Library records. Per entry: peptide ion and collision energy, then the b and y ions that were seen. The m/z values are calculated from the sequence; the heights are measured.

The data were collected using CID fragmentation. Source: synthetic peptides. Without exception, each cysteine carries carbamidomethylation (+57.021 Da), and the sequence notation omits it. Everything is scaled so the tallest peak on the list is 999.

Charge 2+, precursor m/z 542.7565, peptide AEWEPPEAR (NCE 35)
201.087	40	b2
246.156	20	y2
285.156	50	y5++
387.166	90	b3
442.717	689	y7++
472.251	30	y4
516.209	529	b4
569.304	999	y5
613.262	10	b5
698.347	170	y6
839.357	10	b7
884.426	150	y7

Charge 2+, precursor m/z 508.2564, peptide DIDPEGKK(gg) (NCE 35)
229.118	310	b2
261.156	50	y1
336.687	330	y5++
344.145	509	b3
389.251	10	y2
394.201	500	y6++
441.198	30	b4
446.272	100	y3
450.743	460	y7++
570.241	40	b5
575.315	40	y4
627.262	20	b6
672.367	999	y5
755.357	40	b7
787.394	599	y6

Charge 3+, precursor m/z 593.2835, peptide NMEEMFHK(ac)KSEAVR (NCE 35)
246.091	90	b2
345.224	40	y3
375.133	60	b3
430.253	70	y7++
474.267	20	y4
498.783	100	y8++
504.176	30	b4
561.299	160	y5
572.317	140	y9++
635.216	20	b5
637.837	190	y10++
689.394	20	y6
702.359	420	y11++
717.313	10	b11++
766.880	999	y12++
832.400	70	y13++
859.500	10	y7
919.344	20	b7
996.559	80	y8
1089.449	20	b8

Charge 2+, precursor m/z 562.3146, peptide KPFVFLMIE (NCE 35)
226.155	20	b2
261.145	280	y2
373.223	30	b3
392.185	110	y3
432.246	120	b7++
472.292	260	b4
488.788	350	b8++
505.269	280	y4
619.360	100	b5
652.337	130	y5
732.444	210	b6
751.406	30	y6
863.485	999	b7
898.474	40	y7
976.569	779	b8